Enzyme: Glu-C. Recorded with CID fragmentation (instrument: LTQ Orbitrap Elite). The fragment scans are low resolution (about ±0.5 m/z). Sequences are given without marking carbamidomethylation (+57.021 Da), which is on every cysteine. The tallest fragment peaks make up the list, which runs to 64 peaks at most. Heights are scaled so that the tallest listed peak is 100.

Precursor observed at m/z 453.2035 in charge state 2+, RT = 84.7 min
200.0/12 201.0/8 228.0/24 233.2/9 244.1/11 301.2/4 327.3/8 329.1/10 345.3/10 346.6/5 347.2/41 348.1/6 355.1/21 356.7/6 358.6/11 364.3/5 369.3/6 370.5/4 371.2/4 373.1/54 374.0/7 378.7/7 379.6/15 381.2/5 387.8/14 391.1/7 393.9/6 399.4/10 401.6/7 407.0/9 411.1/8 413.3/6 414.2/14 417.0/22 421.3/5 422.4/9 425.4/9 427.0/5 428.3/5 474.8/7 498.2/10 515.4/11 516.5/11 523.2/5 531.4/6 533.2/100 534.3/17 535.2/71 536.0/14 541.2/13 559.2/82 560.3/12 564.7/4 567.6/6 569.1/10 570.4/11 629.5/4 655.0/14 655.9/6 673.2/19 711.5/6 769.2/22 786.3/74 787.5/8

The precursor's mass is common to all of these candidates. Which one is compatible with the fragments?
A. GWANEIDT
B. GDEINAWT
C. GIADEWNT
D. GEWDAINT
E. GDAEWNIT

Selected: E, GDAEWNIT.

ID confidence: confident, 99%
Peak labels:
233.2  y2
244.1  b3
347.2  y3
355.1  b4-H2O
373.1  b4
374.0  b4+i
533.2  y4
534.3  y4+i
541.2  b5-H2O
559.2  b5
560.3  b5+i
673.2  b6
769.2  b7-NH3
786.3  b7
787.5  b7+i